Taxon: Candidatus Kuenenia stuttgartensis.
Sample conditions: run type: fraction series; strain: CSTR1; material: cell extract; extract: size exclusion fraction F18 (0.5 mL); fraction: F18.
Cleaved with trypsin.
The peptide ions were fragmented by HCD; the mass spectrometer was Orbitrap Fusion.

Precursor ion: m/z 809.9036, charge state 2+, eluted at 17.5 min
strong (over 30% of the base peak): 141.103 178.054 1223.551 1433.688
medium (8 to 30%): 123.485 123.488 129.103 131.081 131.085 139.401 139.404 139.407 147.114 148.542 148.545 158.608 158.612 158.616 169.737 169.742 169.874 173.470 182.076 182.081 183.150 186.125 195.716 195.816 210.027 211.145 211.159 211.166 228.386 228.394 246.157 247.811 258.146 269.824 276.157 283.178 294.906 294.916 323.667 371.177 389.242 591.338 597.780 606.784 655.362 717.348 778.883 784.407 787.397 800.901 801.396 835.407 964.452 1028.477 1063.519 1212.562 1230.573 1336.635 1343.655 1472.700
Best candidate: (cam)-KPIC(cam)VEEDTTIEK - likely, 65% or K(cam)PIC(cam)VEEDTTIEK - unlikely, 25%
Positional isomers that this scan does not fully resolve.
Protein: Putative inosine-5'-monophosphate dehydrogenase related protein II (PAB2191, Q1Q1N9); Residues: 80-92; Measured neutral mass: 1617.793 Da
Ions assigned for the leading candidate: {"129.10": "y1-H2O", "147.11": "y1", "183.15": "int. PI-CO", "186.13": "b1", "211.15": "int. PI", "258.15": "y2-H2O", "276.16": "y2", "283.18": "b2", "371.18": "int. PIC(cam)", "389.24": "y3", "591.34": "y5", "606.78": "b10-H2O++", "655.36": "b5", "717.35": "y12++", "784.41": "b6", "800.90": "precursor-H2O++", "801.40": "precursor-NH3++", "835.41": "y7", "964.45": "y8", "1028.48": "b8", "1063.52": "y9", "1212.56": "b10-H2O", "1223.55": "y10", "1230.57": "b10", "1336.64": "y11", "1343.66": "b11", "1433.69": "y12", "1472.70": "b12"}